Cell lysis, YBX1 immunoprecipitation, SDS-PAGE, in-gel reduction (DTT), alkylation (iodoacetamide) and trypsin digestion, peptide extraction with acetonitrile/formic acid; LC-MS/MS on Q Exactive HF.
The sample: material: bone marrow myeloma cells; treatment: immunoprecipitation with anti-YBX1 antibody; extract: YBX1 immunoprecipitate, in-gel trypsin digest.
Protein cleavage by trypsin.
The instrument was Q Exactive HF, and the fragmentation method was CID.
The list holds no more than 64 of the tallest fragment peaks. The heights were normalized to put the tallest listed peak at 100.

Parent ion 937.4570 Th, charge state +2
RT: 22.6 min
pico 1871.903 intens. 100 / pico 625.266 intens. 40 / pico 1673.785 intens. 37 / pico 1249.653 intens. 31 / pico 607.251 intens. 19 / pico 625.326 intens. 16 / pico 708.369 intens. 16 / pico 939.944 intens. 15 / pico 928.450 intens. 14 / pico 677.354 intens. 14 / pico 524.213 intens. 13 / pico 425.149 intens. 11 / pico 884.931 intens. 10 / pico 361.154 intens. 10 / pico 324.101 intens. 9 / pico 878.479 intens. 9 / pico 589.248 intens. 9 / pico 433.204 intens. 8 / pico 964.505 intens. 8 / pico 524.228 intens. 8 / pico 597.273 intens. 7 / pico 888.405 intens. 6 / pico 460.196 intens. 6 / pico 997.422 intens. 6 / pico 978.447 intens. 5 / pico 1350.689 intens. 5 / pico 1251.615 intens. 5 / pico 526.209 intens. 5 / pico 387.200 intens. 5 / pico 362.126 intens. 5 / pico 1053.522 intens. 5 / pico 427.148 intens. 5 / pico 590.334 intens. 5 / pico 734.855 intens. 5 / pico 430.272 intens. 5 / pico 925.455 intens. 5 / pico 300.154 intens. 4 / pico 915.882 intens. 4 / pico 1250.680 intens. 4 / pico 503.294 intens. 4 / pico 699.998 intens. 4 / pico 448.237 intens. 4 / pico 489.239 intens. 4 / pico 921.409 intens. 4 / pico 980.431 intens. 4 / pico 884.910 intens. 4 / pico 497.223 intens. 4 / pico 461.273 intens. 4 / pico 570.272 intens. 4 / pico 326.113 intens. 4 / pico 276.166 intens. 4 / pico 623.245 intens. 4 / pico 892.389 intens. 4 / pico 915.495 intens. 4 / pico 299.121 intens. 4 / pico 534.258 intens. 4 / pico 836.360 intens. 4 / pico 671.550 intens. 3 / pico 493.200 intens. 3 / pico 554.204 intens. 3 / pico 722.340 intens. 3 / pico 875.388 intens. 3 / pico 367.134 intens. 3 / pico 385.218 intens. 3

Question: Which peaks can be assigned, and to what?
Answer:
276.166 y2
503.294 y4
590.334 y5
677.354 y6
964.505 y9
1249.653 y12
625.326 y12²⁺
1350.689 y13
1673.785 y15
361.154 b3
524.213 b4
625.266 b5
997.422 b9
607.251 b5-H2O
892.389 b8-H2O
597.273 a5
928.450 precursor-H2O²⁺
300.154 int(TPT)
425.149 int(C[Carbamidomethyl]YT)

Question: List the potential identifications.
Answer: TVC[Carbamidomethyl]YTPTSSSISSNLTR
Probability correct: 0.99
Alternatives: none